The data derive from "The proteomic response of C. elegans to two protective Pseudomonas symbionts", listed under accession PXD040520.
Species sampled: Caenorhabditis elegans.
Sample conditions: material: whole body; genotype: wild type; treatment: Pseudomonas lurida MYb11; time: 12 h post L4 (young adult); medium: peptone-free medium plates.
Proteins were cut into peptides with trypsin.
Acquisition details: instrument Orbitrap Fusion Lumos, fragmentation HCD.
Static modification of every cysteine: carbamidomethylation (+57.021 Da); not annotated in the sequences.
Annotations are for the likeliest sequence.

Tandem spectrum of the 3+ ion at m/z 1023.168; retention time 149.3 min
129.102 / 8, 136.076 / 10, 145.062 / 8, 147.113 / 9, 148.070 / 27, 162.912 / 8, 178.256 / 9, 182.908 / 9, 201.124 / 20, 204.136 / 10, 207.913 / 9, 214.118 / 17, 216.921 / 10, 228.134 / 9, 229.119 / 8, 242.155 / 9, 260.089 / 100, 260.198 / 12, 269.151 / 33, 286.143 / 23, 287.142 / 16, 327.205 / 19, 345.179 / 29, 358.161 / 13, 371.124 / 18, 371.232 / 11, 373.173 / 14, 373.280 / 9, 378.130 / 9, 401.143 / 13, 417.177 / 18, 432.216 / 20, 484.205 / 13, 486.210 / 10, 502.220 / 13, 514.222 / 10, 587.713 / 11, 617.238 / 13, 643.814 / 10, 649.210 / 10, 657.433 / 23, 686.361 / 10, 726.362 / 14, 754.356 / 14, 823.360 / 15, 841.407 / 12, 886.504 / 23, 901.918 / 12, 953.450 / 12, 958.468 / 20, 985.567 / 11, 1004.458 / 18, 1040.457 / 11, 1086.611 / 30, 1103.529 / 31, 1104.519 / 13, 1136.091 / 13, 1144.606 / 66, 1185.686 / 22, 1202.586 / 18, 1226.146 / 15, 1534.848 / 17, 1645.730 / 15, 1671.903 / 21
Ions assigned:
147.11,y1
260.20,y2
373.28,y3
657.43,y6
886.50,y8
985.57,y9
1086.61,y10
1185.69,y11
1534.85,y14
1671.90,y15
1144.61,y21^2
1226.15,y22^2
145.06,b2
260.09,b3
373.17,b4
502.22,b5
617.24,b6
129.10,y1-18
1136.09,y21-17^2
484.21,b5-18
345.18,a4
201.12,internal SL
214.12,internal VN
228.13,internal NL
229.12,internal DI
286.14,internal GDI
358.16,internal DIE
401.14,internal NDGN
417.18,internal PGFD
136.08,Y immonium
Leading candidate: SGDIEDYPGFDSLHSYVVTVNDGNLIIK - confident
Formula: C137H207N33O47 | Monoisotopic mass: 3066.4822 Da | Matched intensity: 55% | Backbone bonds with an ion: 16 of 27 | Protein: Rieske domain-containing protein (CELE_F20D6.11, Q19655) | Location: 93-120 | Neutral mass: 3066.482 Da